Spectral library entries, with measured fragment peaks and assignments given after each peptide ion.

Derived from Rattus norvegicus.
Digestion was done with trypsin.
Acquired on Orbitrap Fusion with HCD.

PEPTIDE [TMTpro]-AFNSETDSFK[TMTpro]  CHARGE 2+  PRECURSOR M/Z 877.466
120.081 12 immonium F
136.076 15
138.055 9
159.092 18
174.153 9
175.119 26
212.716 92
230.170 60
232.177 12
233.181 23
240.098 8
248.194 10
301.556 16
305.214 79 tag ion
323.225 11
327.661 8
336.175 11
348.257 41 a1
376.251 100 b1
385.175 13
388.288 22
393.688 30
406.262 7
414.278 9
418.298 13
442.273 17
449.204 7
451.320 93 y1
458.210 10
460.233 17
466.723 17
495.324 15 a2
505.294 8
508.341 6
513.233 10
522.240 26
523.319 30 b2
545.323 11
548.372 17
562.351 8
592.326 7
598.388 19 y2
637.363 25 b3
685.420 60 y3
691.393 12
696.397 7 a4
724.394 14 b4
749.435 10
800.445 8 y4
853.436 17 b5
901.493 15 y5
954.484 9 b6
1052.483 7 b7-NH3
1063.523 11
1069.514 25 b7
1156.541 9 b8
1285.599 8 b9-H2O
1378.675 7 y9
1581.777 7
1592.772 12
1593.787 24
1597.800 11
1598.799 29
1800.181 7
Confidence in the match: 99%

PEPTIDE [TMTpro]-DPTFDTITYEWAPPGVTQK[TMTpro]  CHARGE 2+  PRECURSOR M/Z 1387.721
120.081 3 immonium F
138.055 6
155.081 3 int PG
168.065 2
181.097 2
212.472 17
212.479 9
230.170 6
232.177 3
233.180 5
305.214 13 tag ion
322.240 2
323.208 7
328.164 3
348.256 6
351.202 6 int PPGV
388.288 7
419.238 6
420.241 100 b1
434.239 4
451.319 24 y1
452.250 2 int PPGVT
461.203 6 int PTFD
544.240 4
562.252 2 int PTFDT
562.351 6 y2-NH3
579.378 12 y2
580.306 3 int PPGVTQ
584.335 2
598.319 4
600.329 2 b3-H2O
612.331 5
618.341 5 b3
657.321 3
662.415 2 y3-H2O
680.426 28 y3
726.414 2
737.414 3 a4
765.408 5 b4
779.493 4 y4
799.449 3
801.457 3
836.515 14 y5
869.483 3
870.482 4
875.500 3
880.437 24 b5
915.554 3 y6-H2O
933.568 23 y6
937.454 2
943.550 2
953.489 2 a6
963.472 6 b6-H2O
981.485 10 b6
1012.609 7 y7-H2O
1013.595 2 y7-NH3
1029.621 3
1030.621 69 y7
1076.553 5 b7-H2O
1094.565 5 b7
1101.654 3 y8
1177.606 7 b8-H2O
1195.614 4 b8
1487.711 5 b10
Confidence in the match: 90%

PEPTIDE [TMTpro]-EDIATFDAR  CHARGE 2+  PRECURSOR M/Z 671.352
120.081 5 immonium F
136.076 2
157.108 3 y1-H2O
158.092 11 y1-NH3
159.076 2
173.149 1
175.119 24 y1
186.124 3
187.108 3
199.180 1
211.119 3
212.727 3
212.734 8
221.129 2
228.145 2 y2-H2O
229.129 10 y2-NH3
230.170 8
232.177 2
233.180 3
246.156 100 y2
247.153 1
263.102 2 int FD
272.171 4
296.204 2
301.568 2
305.121 1
305.214 7 tag ion
323.225 11
344.156 2 y3-NH3
345.224 7
361.182 3 y3
364.150 2 int TFD
388.287 2
406.262 2 a1
420.241 4
434.257 6 b1
451.320 7
491.225 1 y4-NH3
534.283 3
547.283 3
549.284 20 b2
552.368 4
634.373 2 a3
647.367 2
662.367 9 b3
680.335 3 y6
722.473 2
733.405 7 b4
793.420 19 y7
816.443 3 b5-H2O
832.448 3
834.455 3 b5
908.449 3 y8
1096.547 2 b7
1163.540 3
1164.541 3
1167.554 2
1169.556 3
1180.562 3
1181.559 5
1184.565 2
1185.572 3
1186.581 5
1187.577 5
Confidence in the match: 99%